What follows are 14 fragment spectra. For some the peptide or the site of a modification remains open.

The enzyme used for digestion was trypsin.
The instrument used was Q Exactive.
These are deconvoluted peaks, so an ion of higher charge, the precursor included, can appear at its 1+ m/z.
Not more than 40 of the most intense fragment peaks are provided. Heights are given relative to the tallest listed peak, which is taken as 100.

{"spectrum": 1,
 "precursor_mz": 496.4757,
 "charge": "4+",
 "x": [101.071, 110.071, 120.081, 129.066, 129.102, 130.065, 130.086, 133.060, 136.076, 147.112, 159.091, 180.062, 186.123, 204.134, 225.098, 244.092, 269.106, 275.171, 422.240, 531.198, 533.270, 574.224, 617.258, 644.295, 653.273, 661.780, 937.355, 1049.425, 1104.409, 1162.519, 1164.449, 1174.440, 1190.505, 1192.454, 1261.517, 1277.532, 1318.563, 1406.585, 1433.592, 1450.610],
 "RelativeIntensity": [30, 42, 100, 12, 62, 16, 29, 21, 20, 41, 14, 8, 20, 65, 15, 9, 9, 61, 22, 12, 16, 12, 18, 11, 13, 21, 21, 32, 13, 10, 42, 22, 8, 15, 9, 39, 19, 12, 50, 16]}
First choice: DQMHLWQNTLQQFAGK and a calcium ion in place of two protons (+37.947 Da), position not fixed by the fragments
Conf.: 0.40
Ion assignments:
mz,ion
101.07,immonium Q
110.07,immonium H
120.08,immonium F
129.07,internal-AG
129.10,y1-H2O
130.09,y1-NH3
147.11,y1
159.09,immonium W
186.12,y2-H2O
204.13,y2
269.11,internal-MH
275.17,y3
422.24,y4
533.27,y5-NH3
653.27,b10++
1164.45,a9
1174.44,b9-H2O
1192.45,b9
1433.59,b11

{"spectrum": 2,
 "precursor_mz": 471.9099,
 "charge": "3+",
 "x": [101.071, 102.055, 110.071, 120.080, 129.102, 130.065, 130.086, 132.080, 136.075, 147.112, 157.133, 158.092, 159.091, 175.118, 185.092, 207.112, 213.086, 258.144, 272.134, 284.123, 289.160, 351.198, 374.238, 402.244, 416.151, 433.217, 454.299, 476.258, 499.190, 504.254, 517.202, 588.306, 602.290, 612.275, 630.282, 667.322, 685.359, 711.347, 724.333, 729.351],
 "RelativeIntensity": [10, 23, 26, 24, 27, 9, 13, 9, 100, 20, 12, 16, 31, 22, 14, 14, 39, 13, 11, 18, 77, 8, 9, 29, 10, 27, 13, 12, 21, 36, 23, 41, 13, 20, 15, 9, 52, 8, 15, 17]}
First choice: RFEAYGWQVQK with an M+2 precursor
Conf.: 0.99
Theoretical neutral mass: 1410.7044 Da
Ion assignments:
mz,ion
101.07,immonium Q
102.06,immonium E
120.08,immonium F
129.10,y1-H2O
130.09,y1-NH3
136.08,immonium Y
147.11,y1
159.09,immonium W
258.14,y2-NH3
374.24,y3
433.22,b3
476.26,a4
504.25,b4
667.32,b5
724.33,b6

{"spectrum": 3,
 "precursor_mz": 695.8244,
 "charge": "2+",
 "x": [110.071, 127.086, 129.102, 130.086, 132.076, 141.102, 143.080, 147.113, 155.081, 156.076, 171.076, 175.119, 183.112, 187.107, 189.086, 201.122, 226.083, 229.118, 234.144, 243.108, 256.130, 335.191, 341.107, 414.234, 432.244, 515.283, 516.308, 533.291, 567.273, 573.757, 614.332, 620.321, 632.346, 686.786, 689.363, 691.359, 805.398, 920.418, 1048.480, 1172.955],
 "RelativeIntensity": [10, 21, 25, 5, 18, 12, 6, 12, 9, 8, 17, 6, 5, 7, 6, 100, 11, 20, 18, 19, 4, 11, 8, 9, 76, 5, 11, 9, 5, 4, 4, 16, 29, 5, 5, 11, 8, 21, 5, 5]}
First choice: DINQDNASTPTSK
Conf.: 0.99
Theoretical neutral mass: 1389.6372 Da
Error: -2.1 ppm
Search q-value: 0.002
Cleavage: one end was not made by the enzyme
Ion assignments:
mz,ion
129.10,y1-H2O
130.09,y1-NH3
147.11,y1
171.08,internal-ST-H2O
189.09,internal-ST
201.12,a2
229.12,b2
234.14,y2
243.11,internal-NQ
335.19,y3
414.23,y4-H2O
432.24,y4
515.28,y5-H2O
533.29,y5
620.32,y6
691.36,y7
805.40,y8
920.42,y9
1048.48,y10

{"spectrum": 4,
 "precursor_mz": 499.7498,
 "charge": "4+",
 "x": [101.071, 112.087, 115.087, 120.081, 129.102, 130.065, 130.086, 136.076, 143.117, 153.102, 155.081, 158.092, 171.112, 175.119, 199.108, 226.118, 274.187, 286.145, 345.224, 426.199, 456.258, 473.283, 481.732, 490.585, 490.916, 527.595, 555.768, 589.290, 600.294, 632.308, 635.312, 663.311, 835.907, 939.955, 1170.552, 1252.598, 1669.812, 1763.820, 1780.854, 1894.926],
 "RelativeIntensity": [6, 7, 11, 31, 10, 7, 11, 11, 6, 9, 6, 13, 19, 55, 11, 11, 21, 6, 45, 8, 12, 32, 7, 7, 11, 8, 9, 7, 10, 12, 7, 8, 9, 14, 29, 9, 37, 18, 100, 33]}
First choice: TPQAESLVGLFLNDQAVR, carrying a calcium ion in place of two protons (+37.947 Da) at an undetermined site
Conf.: 0.90
Ion assignments:
mz,ion
101.07,immonium Q
112.09,immonium R-NH3
120.08,immonium F
158.09,y1-NH3
171.11,a2
175.12,y1
199.11,b2
226.12,internal-PQ
274.19,y2
345.22,y3
426.20,internal-PQAE
456.26,y4-NH3
473.28,y4
635.31,y11++
1170.55,y10
1252.60,y11-NH3
1669.81,y15
1780.85,y16-NH3
1894.93,y17

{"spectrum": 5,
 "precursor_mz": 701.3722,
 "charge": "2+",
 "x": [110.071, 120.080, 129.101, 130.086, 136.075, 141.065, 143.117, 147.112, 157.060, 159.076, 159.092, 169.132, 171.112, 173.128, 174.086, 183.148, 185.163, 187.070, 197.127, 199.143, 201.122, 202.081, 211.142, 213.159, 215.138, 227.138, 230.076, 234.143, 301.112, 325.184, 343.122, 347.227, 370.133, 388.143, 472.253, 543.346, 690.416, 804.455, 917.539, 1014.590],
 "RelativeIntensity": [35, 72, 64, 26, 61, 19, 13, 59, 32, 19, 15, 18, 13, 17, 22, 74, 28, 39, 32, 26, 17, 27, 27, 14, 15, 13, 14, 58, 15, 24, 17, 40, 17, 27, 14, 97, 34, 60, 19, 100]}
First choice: AN[+0.9840]NSPINFPVLSK
Conf.: 0.98
Theoretical neutral mass: 1400.7300 Da
Error: -0.1 ppm
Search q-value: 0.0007
Ion assignments:
mz,ion
120.08,immonium F
129.10,y1-H2O
130.09,y1-NH3
147.11,y1
159.08,a2
169.13,internal-PV-CO
173.13,internal-LS-CO
174.09,internal-NS-CO
183.15,internal-PI-CO
185.16,internal-VL-CO
187.07,b2
197.13,internal-PV
201.12,internal-LS
202.08,internal-NS
211.14,internal-PI
213.16,internal-VL
230.08,internal-N[+0.9840]N
234.14,y2
301.11,b3
325.18,internal-PIN
347.23,y3
370.13,b4-H2O
388.14,b4
472.25,internal-PINF
543.35,y5
690.42,y6
804.46,y7
917.54,y8
1014.59,y9

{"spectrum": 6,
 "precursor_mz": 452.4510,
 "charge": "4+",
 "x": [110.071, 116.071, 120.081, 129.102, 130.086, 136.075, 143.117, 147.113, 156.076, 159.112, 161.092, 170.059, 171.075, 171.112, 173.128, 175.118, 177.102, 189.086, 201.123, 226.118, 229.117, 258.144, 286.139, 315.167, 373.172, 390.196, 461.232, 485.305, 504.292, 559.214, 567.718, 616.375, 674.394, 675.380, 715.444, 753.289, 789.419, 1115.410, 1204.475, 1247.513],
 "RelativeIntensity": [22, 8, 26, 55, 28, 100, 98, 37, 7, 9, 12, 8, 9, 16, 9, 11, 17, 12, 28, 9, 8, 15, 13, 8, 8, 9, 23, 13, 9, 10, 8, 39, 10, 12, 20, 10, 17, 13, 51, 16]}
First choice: IGISGYTDSTGNAAANEK with a calcium ion in place of two protons (+37.947 Da); the site is not settled
Conf.: 0.40
Ion assignments:
mz,ion
129.10,y1-H2O
130.09,y1-NH3
136.08,immonium Y
143.12,a2
147.11,y1
161.09,internal-ST-CO
171.08,internal-ST-H2O
171.11,b2
173.13,internal-IS-CO
189.09,internal-ST
201.12,internal-IS
258.14,y2-H2O
315.17,internal-GISG
373.17,y3-NH3
390.20,y3
461.23,y4
753.29,y15-H2O++
1204.48,b12

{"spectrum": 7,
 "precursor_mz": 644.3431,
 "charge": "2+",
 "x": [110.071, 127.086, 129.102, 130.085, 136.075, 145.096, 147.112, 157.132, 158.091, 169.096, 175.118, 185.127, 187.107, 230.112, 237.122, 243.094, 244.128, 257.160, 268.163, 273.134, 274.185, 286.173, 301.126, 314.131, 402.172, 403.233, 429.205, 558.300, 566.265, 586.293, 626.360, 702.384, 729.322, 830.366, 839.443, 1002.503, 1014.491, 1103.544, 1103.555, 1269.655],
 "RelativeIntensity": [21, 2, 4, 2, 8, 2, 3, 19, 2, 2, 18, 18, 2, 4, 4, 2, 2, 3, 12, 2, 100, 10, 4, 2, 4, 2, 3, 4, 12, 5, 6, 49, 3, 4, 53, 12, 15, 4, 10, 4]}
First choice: ALTYHGAK[+57.0215]DVR
Conf.: 0.60
Close rivals: ALTYHGAKD[+57.0215]VR, 0.10
Too few site-determining ions to place the modification firmly.
Ion assignments, assuming the first:
mz,ion
110.07,immonium H
136.08,immonium Y
157.13,a2
158.09,y1-NH3
175.12,y1
185.13,b2
257.16,y2-NH3
268.16,b3-H2O
273.13,internal-YH-CO
274.19,y2
286.17,b3
301.13,internal-YH
402.17,internal-TYH
429.21,internal-GAK[+57.0215]D
558.30,a5
586.29,b5
702.38,y6
839.44,y7
1002.50,y8
1014.49,b9
1103.56,y9

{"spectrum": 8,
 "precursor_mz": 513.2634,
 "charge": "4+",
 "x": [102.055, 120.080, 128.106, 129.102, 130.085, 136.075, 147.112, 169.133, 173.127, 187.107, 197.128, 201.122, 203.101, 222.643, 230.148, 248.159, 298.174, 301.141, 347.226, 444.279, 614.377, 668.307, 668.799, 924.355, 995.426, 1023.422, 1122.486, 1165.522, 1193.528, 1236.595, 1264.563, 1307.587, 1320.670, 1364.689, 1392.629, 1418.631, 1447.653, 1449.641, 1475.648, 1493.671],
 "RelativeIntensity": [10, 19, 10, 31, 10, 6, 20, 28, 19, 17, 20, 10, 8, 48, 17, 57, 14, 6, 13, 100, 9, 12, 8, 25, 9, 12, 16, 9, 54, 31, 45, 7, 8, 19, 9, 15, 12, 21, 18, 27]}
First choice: VTENEIAEVVAAATGIPVTK and a calcium ion in place of two protons (+37.947 Da), position not fixed by the fragments
Conf.: 0.90
Ion assignments:
mz,ion
102.06,immonium E
129.10,y1-H2O
130.09,y1-NH3
147.11,y1
169.13,internal-PV-CO
173.13,a2
197.13,internal-PV
201.12,b2
222.64,y4++
230.15,y2-H2O
248.16,y2
298.17,internal-PVT
347.23,y3
444.28,y4
614.38,y6
924.36,b8
995.43,a9
1023.42,b9
1122.49,b10
1193.53,b11
1264.56,b12
1364.69,y14
1418.63,b14-H2O
1475.65,b15-H2O
1493.67,b15

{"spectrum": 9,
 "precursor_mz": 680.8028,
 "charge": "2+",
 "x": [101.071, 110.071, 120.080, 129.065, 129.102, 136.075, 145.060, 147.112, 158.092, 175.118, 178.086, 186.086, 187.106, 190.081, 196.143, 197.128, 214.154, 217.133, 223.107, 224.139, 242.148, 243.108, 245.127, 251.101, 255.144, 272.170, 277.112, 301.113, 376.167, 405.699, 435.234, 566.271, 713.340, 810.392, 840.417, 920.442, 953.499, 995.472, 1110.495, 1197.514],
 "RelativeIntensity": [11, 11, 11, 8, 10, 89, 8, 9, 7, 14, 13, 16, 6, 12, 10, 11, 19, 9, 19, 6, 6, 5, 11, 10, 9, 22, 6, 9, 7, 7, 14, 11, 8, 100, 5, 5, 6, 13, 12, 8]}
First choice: YSN[+0.9840]GQPFMYPR
Conf.: 0.99
Theoretical neutral mass: 1359.5918 Da
Error: -0.5 ppm
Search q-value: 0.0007
Ion assignments:
mz,ion
101.07,immonium Q
120.08,immonium F
136.08,immonium Y
158.09,y1-NH3
175.12,y1
186.09,internal-GQ
217.13,internal-PF-CO
223.11,a2
245.13,internal-PF
251.10,b2
255.14,y2-NH3
272.17,y2
301.11,internal-N[+0.9840]GQ
376.17,internal-PFM
405.70,y6++
435.23,y3
566.27,y4
713.34,y5
810.39,y6
995.47,y8
1110.50,y9

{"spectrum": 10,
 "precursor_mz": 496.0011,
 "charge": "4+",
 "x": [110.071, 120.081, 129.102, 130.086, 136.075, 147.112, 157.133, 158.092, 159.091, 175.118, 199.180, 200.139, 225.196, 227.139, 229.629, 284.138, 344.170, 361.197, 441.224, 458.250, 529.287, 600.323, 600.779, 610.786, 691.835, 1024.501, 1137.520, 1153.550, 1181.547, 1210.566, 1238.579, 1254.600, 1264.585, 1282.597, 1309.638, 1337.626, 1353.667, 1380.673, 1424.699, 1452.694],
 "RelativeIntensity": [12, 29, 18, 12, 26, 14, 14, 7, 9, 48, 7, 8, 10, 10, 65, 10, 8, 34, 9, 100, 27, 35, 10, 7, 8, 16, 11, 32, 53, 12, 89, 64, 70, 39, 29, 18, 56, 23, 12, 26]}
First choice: LANAPFLVSTETVAAPWR and a calcium ion in place of two protons (+37.947 Da), position not fixed by the fragments
Conf.: 0.40
Ion assignments:
mz,ion
120.08,immonium F
157.13,a2
158.09,y1-NH3
159.09,immonium W
175.12,y1
229.63,y3++
284.14,internal-PW
344.17,y2-NH3
361.20,y2
441.22,y3-NH3
458.25,y3
529.29,y4
600.32,y5
1153.55,a11
1181.55,b11
1254.60,a12
1264.59,b12-H2O
1282.60,b12
1424.70,a14
1452.69,b14

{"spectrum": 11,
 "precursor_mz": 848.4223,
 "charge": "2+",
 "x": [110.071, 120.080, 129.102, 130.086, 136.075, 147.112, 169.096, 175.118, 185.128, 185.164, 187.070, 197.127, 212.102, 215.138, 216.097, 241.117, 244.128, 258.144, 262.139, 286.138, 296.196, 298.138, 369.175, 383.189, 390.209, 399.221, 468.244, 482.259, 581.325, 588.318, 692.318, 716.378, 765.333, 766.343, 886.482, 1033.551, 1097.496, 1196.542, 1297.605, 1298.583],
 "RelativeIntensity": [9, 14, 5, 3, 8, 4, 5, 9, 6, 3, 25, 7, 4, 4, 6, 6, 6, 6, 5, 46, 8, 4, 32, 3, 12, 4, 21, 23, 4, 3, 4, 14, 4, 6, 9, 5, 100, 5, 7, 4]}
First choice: IANDTM[+15.9949]FGLGAGVWAR with an M+1 precursor
Conf.: 0.90
Theoretical neutral mass: 1693.8246 Da
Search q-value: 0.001
Ion assignments:
mz,ion
120.08,immonium F
175.12,y1
185.13,b2
588.32,y5
716.38,y7
886.48,y9
1033.55,y10

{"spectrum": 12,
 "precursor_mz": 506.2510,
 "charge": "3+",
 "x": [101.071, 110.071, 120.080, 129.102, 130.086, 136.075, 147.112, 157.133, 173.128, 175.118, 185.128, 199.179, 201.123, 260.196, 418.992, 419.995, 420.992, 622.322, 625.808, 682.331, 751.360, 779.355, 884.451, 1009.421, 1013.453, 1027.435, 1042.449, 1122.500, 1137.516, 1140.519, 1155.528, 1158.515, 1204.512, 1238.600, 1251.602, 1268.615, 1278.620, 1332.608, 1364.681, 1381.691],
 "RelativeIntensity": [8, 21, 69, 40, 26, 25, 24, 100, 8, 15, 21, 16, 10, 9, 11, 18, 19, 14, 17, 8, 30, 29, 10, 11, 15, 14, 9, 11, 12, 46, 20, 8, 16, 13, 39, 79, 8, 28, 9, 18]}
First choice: ALLLNSEFSPM[+15.9949]IK + a calcium ion in place of two protons (+37.947 Da) (site open)
Conf.: 0.35
Ion assignments:
mz,ion
120.08,immonium F
129.10,y1-H2O
130.09,y1-NH3
147.11,y1
157.13,a2
185.13,b2
260.20,y2
751.36,a7
779.36,b7
1013.45,b9
1042.45,y9-CH4SO
1155.53,y10-CH4SO
1268.62,y11-CH4SO
1332.61,y11
1381.69,y12-CH4SO

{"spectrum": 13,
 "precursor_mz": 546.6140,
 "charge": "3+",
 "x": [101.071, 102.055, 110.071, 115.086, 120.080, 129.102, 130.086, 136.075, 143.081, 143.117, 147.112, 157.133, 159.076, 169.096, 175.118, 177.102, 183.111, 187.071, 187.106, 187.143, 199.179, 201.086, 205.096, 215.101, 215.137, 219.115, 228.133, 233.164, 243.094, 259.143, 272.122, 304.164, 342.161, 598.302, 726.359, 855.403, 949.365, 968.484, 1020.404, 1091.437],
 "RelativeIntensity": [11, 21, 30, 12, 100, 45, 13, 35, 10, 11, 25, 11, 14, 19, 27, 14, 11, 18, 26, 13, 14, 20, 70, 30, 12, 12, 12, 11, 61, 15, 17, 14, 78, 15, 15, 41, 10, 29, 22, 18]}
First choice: VDAAEAIIEQTAGH[+57.0215]R
Conf.: 0.35
Ion assignments:
mz,ion
101.07,immonium Q
102.06,immonium E
110.07,immonium H
175.12,y1
187.11,a2
215.10,b2
272.12,internal-AAE
598.30,y5
726.36,y6
855.40,y7
968.48,y8

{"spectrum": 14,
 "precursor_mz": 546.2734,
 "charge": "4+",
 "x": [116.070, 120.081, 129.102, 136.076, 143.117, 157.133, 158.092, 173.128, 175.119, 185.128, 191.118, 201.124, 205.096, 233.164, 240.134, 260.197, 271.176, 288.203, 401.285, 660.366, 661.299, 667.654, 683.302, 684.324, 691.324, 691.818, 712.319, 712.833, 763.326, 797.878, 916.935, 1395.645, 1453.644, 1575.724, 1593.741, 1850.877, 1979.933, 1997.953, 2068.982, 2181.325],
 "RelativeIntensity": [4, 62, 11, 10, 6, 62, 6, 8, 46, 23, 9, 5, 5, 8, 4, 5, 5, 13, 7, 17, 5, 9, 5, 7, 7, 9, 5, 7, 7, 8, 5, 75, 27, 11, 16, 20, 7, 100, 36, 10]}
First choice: LAFGSIPVWWGNGVDGSLIR plus a calcium ion in place of two protons (+37.947 Da), site not determined
Conf.: 0.30
Close rivals: IAFGSIPVWWGNGVDGSLIR, carrying a calcium ion in place of two protons (+37.947 Da) at an undetermined site, 0.10
Mass alone cannot separate the I and L versions.
Ion assignments, assuming the first:
mz,ion
120.08,immonium F
157.13,a2
158.09,y1-NH3
173.13,internal-SI-CO
175.12,y1
185.13,b2
201.12,internal-SI
205.10,internal-FG
271.18,y2-NH3
288.20,y2
401.29,y3
916.94,y17-H2O++
1575.72,y14-H2O
1593.74,y14
1850.88,y17
1979.93,y18-H2O
1997.95,y18
2068.98,y19